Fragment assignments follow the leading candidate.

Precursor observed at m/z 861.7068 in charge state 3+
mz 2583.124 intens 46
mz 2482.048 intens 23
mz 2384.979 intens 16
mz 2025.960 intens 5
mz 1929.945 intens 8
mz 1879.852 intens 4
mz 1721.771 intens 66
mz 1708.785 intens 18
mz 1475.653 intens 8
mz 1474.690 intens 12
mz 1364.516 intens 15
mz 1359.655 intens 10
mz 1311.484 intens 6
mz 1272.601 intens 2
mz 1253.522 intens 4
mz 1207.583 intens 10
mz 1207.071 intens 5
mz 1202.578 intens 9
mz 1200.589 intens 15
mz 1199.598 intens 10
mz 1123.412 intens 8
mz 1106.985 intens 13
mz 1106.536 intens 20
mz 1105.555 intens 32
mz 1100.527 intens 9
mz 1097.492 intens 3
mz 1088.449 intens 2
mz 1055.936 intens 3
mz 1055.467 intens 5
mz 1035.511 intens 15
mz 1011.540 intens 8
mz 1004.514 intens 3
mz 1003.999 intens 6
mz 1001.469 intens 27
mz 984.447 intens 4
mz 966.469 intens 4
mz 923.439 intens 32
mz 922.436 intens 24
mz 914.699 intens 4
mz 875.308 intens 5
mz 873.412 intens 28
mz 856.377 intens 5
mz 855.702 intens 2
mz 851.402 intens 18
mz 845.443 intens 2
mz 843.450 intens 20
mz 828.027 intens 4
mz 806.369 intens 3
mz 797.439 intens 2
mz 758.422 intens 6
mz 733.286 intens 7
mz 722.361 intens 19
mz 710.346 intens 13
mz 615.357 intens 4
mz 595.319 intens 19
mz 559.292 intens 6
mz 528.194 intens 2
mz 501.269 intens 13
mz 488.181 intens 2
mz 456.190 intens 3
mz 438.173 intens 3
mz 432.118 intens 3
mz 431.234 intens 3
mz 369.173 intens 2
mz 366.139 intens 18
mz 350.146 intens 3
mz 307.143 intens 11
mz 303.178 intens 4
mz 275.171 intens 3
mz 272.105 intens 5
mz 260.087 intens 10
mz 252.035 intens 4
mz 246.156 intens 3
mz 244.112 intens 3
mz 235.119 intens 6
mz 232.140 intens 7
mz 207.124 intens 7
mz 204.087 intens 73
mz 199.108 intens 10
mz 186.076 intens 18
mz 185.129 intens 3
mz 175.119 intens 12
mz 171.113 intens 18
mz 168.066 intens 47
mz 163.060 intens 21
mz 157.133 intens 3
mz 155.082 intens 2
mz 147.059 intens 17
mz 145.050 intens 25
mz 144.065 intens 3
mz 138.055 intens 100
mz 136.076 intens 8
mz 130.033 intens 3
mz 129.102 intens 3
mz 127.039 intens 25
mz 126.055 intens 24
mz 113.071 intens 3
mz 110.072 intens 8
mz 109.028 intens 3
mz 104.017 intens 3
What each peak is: y1 +R = 175.119, y2 +A = 246.156, y5 +FTT = 595.319, y6 +D = 710.346, y7 +Y = 873.412, y8 +Q = 1001.469, y9 +V = 1100.527, y11 +AT = 1272.601, y12 +S = 1359.655, y13 +D = 1474.690, y14(2+) +H = 806.369, y15 +P = 1708.785, y17 +GN = 1879.852, y19(2+) +DD = 1055.467, y21 +C[+71.0371]T = 2384.979, y22 +P = 2482.048, y22(3+) = 828.027, b2 +TP = 199.108, b8 = 875.308, b12 = 1311.484, y7-NH3 = 856.377, y8-NH3 = 984.447, b4-H2O = 456.190, b13-H2O = 1364.516, b14-H2O(2+) = 733.286, a2 = 171.113, prec-H2O(3+) = 855.702, internal-PHD = 350.146, internal-PC[+71.0371]TD = 488.181, immonium H = 110.072, immonium Y = 136.076
Proposed sequence: TPC[+71.0371]TDDGNPHDSATVQYDFTTAR, probability 75%
Observed mass: 2582.099 Da

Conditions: The material is from Trypanosoma brucei. Recorded for this sample: material: cells; time: bloodstream form. enzyme=trypsin. Which instrument? Q Exactive. Fragment peaks have been charge-reduced to 1+ wherever their charge could be determined.